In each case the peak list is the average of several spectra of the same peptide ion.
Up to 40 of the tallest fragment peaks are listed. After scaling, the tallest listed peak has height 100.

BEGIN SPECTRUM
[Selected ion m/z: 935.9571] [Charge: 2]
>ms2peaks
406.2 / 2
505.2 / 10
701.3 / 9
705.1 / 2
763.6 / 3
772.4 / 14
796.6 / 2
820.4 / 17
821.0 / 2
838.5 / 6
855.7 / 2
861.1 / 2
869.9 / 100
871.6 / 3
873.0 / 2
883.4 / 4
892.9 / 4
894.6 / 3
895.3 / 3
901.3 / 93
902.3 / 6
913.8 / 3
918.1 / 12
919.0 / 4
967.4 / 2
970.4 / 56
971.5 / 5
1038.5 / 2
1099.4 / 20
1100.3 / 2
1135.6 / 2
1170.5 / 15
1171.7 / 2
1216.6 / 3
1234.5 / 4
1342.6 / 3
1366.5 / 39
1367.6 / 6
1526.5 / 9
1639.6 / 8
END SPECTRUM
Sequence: FEEVPVAEPGQDEVLVN
Reliability: secure
Modifications: none; Theoretical neutral mass: 1869.8996 Da; Share of listed intensity explained: 62%; Cleavages seen: 7 of 16; Stretches of unproven order: F1-E3, P5-V6, P9-V14, V16-N17
Peaks accounted for: 406.2 b3; 505.2 b4; 701.3 b6; 772.4 b7; 883.4 b8-H2O; 901.3 b8; 902.3 b8 isotope; 970.4 y9; 971.5 y9 isotope; 1099.4 y10; 1100.3 y10 isotope; 1170.5 y11; 1171.7 y11 isotope; 1366.5 y13; 1367.6 y13 isotope; 1526.5 b14; 1639.6 b15

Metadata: The sample originates from Schizosaccharomyces pombe. Peptide fragmentation: CID. The fragment scans are low resolution (about ±0.5 m/z).